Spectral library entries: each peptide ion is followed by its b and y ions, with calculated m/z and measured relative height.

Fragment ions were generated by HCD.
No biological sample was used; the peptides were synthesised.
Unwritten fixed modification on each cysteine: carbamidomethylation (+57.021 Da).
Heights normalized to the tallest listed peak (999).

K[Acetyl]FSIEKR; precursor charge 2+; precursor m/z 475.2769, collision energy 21
```text
[175.119]=110 = y1
[303.214]=400 = y2
[318.181]=310 = b2
[405.213]=100 = b3
[432.257]=220 = y3
[518.297]=30 = b4
[545.341]=280 = y4
[632.373]=999 = y5
[647.340]=200 = b5
[779.441]=170 = y6
```

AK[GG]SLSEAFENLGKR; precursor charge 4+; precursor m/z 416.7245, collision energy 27
```text
[175.119]=130 = y1
[288.496]=60 = y7^3+
[294.185]=50 = y5^2+
[312.175]=40 = y8^3+
[314.182]=180 = b2
[358.706]=210 = y6^2+
[360.235]=260 = y3
[401.214]=280 = b3
[432.240]=679 = y7^2+
[467.759]=999 = y8^2+
[473.319]=140 = y4
[514.298]=130 = b4
[532.280]=290 = y9^2+
[575.796]=629 = y10^2+
[587.362]=410 = y5
[601.330]=100 = b5
[632.338]=30 = y11^2+
[675.854]=50 = y12^2+
[716.405]=400 = y6
[730.373]=130 = b6
[863.473]=200 = y7
[934.510]=150 = y8
```

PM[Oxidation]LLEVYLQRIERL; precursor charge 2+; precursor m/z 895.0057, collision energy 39
```text
[132.102]=118 = y1
[245.095]=999 = b2
[288.203]=392 = y2
[358.180]=392 = b3
[417.246]=176 = y3
[471.264]=78 = b4
[530.330]=118 = y4
[595.356]=411 = y9^2+
[630.344]=78 = b10^2+
[659.878]=78 = y10^2+
[686.886]=176 = b11^2+
[716.420]=118 = y11^2+
[772.962]=137 = y12^2+
[814.489]=333 = y6
[1090.637]=118 = y8
[1318.748]=176 = y10
[1431.832]=176 = y11
```

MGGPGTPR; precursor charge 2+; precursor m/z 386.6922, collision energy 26
```text
[175.119]=30 = y1
[189.069]=140 = b2
[246.091]=110 = b3
[264.150]=480 = y5^2+
[272.172]=100 = y2
[292.661]=150 = y6^2+
[373.219]=40 = y3
[430.241]=270 = y4
[527.294]=250 = y5
[584.315]=290 = y6
[641.337]=999 = y7
```

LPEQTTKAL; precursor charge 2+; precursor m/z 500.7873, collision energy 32
```text
[132.102]=90 = y1
[203.139]=150 = y2
[211.144]=90 = b2
[331.234]=80 = y3
[340.187]=40 = b3
[432.282]=40 = y4
[435.240]=140 = b8^2+
[444.245]=999 = y8^2+
[468.245]=20 = b4
[533.329]=100 = y5
[569.293]=20 = b5
[661.388]=140 = y6
[670.341]=30 = b6
[790.430]=190 = y7
[798.436]=60 = b7
[869.473]=30 = b8
[887.483]=190 = y8
```

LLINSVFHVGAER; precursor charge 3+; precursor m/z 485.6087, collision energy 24
```text
[175.119]=10 = y1
[227.175]=230 = b2
[334.677]=20 = y6^2+
[340.259]=10 = b3
[408.212]=30 = y7^2+
[432.220]=60 = y4
[457.746]=30 = y8^2+
[501.262]=100 = y9^2+
[531.289]=40 = y5
[558.283]=360 = y10^2+
[614.825]=999 = y11^2+
[668.347]=60 = y6
[671.367]=180 = y12^2+
[815.416]=90 = y7
[914.484]=10 = y8
[1001.516]=20 = y9
```

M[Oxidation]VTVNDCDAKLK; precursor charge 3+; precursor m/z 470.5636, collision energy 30
```text
[147.113]=530 = y1
[230.168]=160 = y4^2+
[247.111]=395 = b2
[260.197]=432 = y2
[287.682]=37 = y5^2+
[348.159]=173 = b3
[367.697]=395 = y6^2+
[388.292]=247 = y3
[425.210]=333 = y7^2+
[447.227]=62 = b4
[459.329]=555 = y4
[482.232]=801 = y8^2+
[531.766]=456 = y9^2+
[561.270]=99 = b5
[574.356]=777 = y5
[582.290]=617 = y10^2+
[631.824]=86 = y11^2+
[734.387]=469 = y6
[849.413]=407 = y7
[963.456]=999 = y8
[1062.525]=86 = y9
```

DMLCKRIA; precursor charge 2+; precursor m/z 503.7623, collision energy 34
```text
[203.139]=30 = y2
[247.075]=490 = b2
[324.187]=240 = y5^2+
[359.240]=180 = y3
[360.159]=80 = b3
[380.729]=519 = y6^2+
[402.696]=140 = b6^2+
[446.249]=380 = y7^2+
[459.238]=40 = b7^2+
[487.335]=380 = y4
[647.366]=999 = y5
[760.450]=719 = y6
[804.385]=20 = b6
[891.490]=10 = y7
```

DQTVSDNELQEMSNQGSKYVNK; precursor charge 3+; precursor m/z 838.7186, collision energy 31
```text
[147.113]=90 = y1
[244.093]=999 = b2
[261.156]=390 = y2
[345.140]=370 = b3
[360.224]=170 = y3
[444.209]=20 = b4
[519.272]=20 = y9^2+
[523.287]=170 = y4
[531.241]=60 = b5
[562.788]=20 = y10^2+
[646.268]=40 = b6
[651.382]=70 = y5
[692.830]=50 = y12^2+
[738.414]=60 = y6
[756.859]=70 = y13^2+
[795.436]=180 = y7
[813.401]=100 = y14^2+
[877.923]=40 = y15^2+
[923.495]=60 = y8
[934.944]=80 = y16^2+
[992.457]=50 = y17^2+
[1035.974]=380 = y18^2+
[1037.537]=110 = y9
[1085.508]=130 = y19^2+
[1124.569]=240 = y10
[1136.031]=150 = y20^2+
[1255.610]=140 = y11
[1384.653]=160 = y12
[1512.711]=90 = y13
[1625.795]=30 = y14
```